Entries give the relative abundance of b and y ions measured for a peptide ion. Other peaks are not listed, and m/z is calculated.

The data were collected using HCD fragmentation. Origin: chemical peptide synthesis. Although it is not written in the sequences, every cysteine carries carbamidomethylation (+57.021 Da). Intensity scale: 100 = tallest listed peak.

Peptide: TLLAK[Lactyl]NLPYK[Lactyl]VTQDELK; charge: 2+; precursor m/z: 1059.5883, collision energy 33
BEGIN PEAKS
147.113 (7.4) <y1>
215.139 (37.7) <b2>
260.197 (5.6) <y2>
328.223 (21.3) <b3>
389.239 (3.4) <y3>
399.260 (7.4) <b4>
504.266 (6.0) <y4>
599.376 (5.1) <b5>
632.325 (8.2) <y5>
646.840 (2.5) <y10 2+>
703.382 (2.0) <y11 2+>
713.419 (3.2) <b6>
733.373 (35.4) <y6>
826.503 (7.9) <b7>
832.441 (16.3) <y7>
1032.557 (10.9) <y8>
1195.620 (7.0) <y9>
1292.673 (100.0) <y10>
1405.757 (17.4) <y11>
1519.800 (21.2) <y12>
1719.916 (6.7) <y13>
1790.953 (4.8) <y14>
END PEAKS

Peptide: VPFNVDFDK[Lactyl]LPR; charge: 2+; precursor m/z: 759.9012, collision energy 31
BEGIN PEAKS
175.119 (25.4) <y1>
197.128 (50.2) <b2>
272.172 (56.5) <y2>
344.197 (11.8) <b3>
385.256 (13.9) <y3>
458.240 (36.1) <b4>
531.285 (0.8) <y8 2+>
557.308 (12.0) <b5>
585.372 (54.2) <y4>
588.306 (0.2) <y9 2+>
624.319 (1.2) <b10 2+>
661.841 (3.2) <y10 2+>
672.335 (2.9) <b6>
700.399 (24.5) <y5>
710.367 (48.0) <y11 2+>
819.404 (4.0) <b7>
847.467 (50.3) <y6>
934.430 (4.0) <b8>
962.494 (100.0) <y7>
1061.563 (42.6) <y8>
1175.605 (65.0) <y9>
1247.631 (0.3) <b10>
1322.674 (47.3) <y10>
1344.683 (1.5) <b11>
1419.727 (7.4) <y11>
END PEAKS

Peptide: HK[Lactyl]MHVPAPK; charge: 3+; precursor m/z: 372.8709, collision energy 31
BEGIN PEAKS
147.113 (31.9) <y1>
206.631 (17.4) <y4 2+>
244.166 (100.0) <y2>
256.166 (1.3) <y5 2+>
303.644 (63.2) <b4 2+>
315.203 (12.7) <y3>
338.182 (22.2) <b2>
353.179 (20.2) <b5 2+>
390.215 (6.4) <y7 2+>
401.705 (4.0) <b6 2+>
412.255 (39.6) <y4>
437.224 (29.4) <b7 2+>
469.223 (3.9) <b3>
511.324 (5.1) <y5>
606.282 (35.9) <b4>
705.350 (8.2) <b5>
873.440 (2.7) <b7>
END PEAKS

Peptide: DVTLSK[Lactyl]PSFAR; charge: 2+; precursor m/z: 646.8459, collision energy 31
BEGIN PEAKS
175.119 (8.3) <y1>
215.103 (34.7) <b2>
316.150 (47.6) <b3>
480.257 (7.1) <y4>
489.274 (4.1) <y8 2+>
516.266 (6.1) <b5>
577.309 (100.0) <y5>
777.425 (17.6) <y6>
864.457 (80.3) <y7>
900.467 (0.9) <b8>
977.541 (13.4) <y8>
1078.589 (14.9) <y9>
END PEAKS

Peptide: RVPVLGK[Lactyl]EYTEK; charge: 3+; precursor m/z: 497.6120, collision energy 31
BEGIN PEAKS
147.113 (40.5) <y1>
177.118 (16.4) <b3 2+>
256.177 (27.1) <b2>
276.155 (11.0) <y2>
311.705 (0.6) <b6 2+>
377.203 (19.3) <y3>
411.763 (2.6) <b7 2+>
435.216 (10.7) <y6 2+>
452.298 (100.0) <b4>
463.727 (3.4) <y7 2+>
476.285 (3.3) <b8 2+>
520.269 (2.7) <y8 2+>
540.266 (12.1) <y4>
565.382 (12.2) <b5>
608.340 (3.9) <b10 2+>
622.404 (7.3) <b6>
669.309 (27.7) <y5>
822.520 (3.7) <b7>
869.425 (9.5) <y6>
926.447 (42.2) <y7>
951.562 (4.1) <b8>
1039.531 (8.6) <y8>
1114.625 (0.2) <b9>
END PEAKS

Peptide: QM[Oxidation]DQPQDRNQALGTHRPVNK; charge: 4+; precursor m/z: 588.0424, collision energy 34
BEGIN PEAKS
147.113 (9.1) <y1>
261.156 (4.6) <y2>
375.722 (6.0) <y6 2+>
391.128 (23.1) <b3>
454.757 (5.4) <y8 2+>
457.277 (7.0) <y4>
497.615 (5.3) <y13 3+>
511.299 (10.6) <y9 2+>
610.994 (100.0) <y16 3+>
692.023 (16.8) <y18 3+>
735.019 (11.5) <b19 3+>
750.437 (10.8) <y6>
867.461 (11.6) <y15 2+>
908.506 (25.2) <y8>
915.988 (19.7) <y16 2+>
1021.590 (7.4) <y9>
END PEAKS

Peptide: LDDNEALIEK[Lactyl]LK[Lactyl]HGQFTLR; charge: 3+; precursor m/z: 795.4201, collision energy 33
BEGIN PEAKS
175.119 (20.7) <y1>
229.118 (26.8) <b2>
288.203 (5.2) <y2>
344.145 (14.5) <b3>
389.251 (9.6) <y3>
429.733 (10.2) <y7 2+>
458.188 (5.2) <b4>
529.791 (10.8) <y8 2+>
536.319 (11.4) <y4>
586.333 (9.8) <y9 2+>
587.231 (13.5) <b5>
658.268 (10.4) <b6>
664.378 (11.4) <y5>
686.391 (33.5) <y10 2+>
721.399 (73.0) <y6>
750.912 (48.5) <y11 2+>
771.352 (4.2) <b7>
807.454 (75.2) <y12 2+>
858.458 (100.0) <y7>
863.996 (66.6) <y13 2+>
884.436 (2.1) <b8>
899.515 (69.3) <y14 2+>
964.036 (20.5) <y15 2+>
1021.057 (14.3) <y16 2+>
1058.574 (67.5) <y8>
1078.571 (24.8) <y17 2+>
1136.084 (23.5) <y18 2+>
1171.658 (45.8) <y9>
1213.595 (1.1) <b10>
1371.774 (24.5) <y10>
1500.817 (42.4) <y11>
1613.901 (16.8) <y12>
1726.985 (5.8) <y13>
END PEAKS

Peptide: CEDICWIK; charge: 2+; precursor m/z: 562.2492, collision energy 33
BEGIN PEAKS
147.113 (100.0) <y1>
260.197 (31.0) <y2>
290.081 (35.8) <b2>
405.107 (49.8) <b3>
446.276 (38.2) <y3>
518.192 (14.9) <b4>
606.307 (64.7) <y4>
678.222 (11.4) <b5>
719.391 (29.9) <y5>
834.418 (85.2) <y6>
963.460 (27.9) <y7>
END PEAKS

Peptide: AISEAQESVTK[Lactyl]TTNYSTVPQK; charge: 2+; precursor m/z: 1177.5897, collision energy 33
BEGIN PEAKS
147.113 (1.6) <y1>
185.128 (6.1) <b2>
272.160 (4.1) <b3>
275.171 (5.0) <y2>
372.224 (100.0) <y3>
401.203 (3.2) <b4>
471.293 (9.7) <y4>
472.240 (5.2) <b5>
600.299 (4.0) <b6>
659.372 (7.3) <y6>
729.341 (5.4) <b7>
816.373 (2.2) <b8>
822.436 (4.1) <y7>
936.479 (3.7) <y8>
1037.526 (5.7) <y9>
1138.574 (9.8) <y10>
1338.690 (5.5) <y11>
1439.738 (11.4) <y12>
1538.806 (4.8) <y13>
1625.838 (5.5) <y14>
END PEAKS

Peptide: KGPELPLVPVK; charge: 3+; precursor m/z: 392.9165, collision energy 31
BEGIN PEAKS
147.113 (75.9) <y1>
172.121 (24.6) <y3 2+>
186.124 (2.2) <b2>
206.613 (2.5) <b4 2+>
246.181 (11.2) <y2>
263.155 (4.0) <b5 2+>
283.176 (1.2) <b3>
311.682 (6.9) <b6 2+>
326.723 (30.1) <y6 2+>
343.234 (100.0) <y3>
412.219 (50.0) <b4>
442.302 (25.4) <y4>
525.303 (66.6) <b5>
555.386 (21.1) <y5>
622.356 (5.3) <b6>
652.439 (47.9) <y6>
735.440 (48.8) <b7>
765.523 (0.9) <y7>
834.508 (4.5) <b8>
END PEAKS

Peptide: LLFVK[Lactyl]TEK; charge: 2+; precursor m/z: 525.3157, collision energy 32
BEGIN PEAKS
147.113 (23.2) <y1>
227.175 (39.0) <b2>
276.155 (3.7) <y2>
289.163 (1.6) <y4 2+>
374.244 (4.1) <b3>
377.203 (16.6) <y3>
412.232 (7.9) <y6 2+>
452.263 (0.3) <b7 2+>
473.312 (0.4) <b4>
577.319 (29.1) <y4>
676.388 (29.1) <y5>
823.456 (100.0) <y6>
936.540 (11.8) <y7>
END PEAKS

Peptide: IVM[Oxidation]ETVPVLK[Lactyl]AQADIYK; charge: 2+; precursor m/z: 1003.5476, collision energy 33
BEGIN PEAKS
147.113 (10.8) <y1>
213.160 (11.3) <b2>
310.176 (2.8) <y2>
360.195 (19.9) <b3>
489.238 (6.5) <b4>
538.287 (3.2) <y4>
590.285 (9.5) <b5>
609.324 (8.7) <y5>
659.374 (3.2) <y11 2+>
737.383 (10.2) <y6>
808.420 (13.7) <y7>
897.471 (2.5) <y15 2+>
930.495 (4.4) <b16 2+>
1008.536 (13.7) <y8>
1121.620 (10.5) <y9>
1220.688 (2.8) <y10>
1317.741 (100.0) <y11>
1416.810 (4.9) <y12>
1517.857 (3.3) <y13>
END PEAKS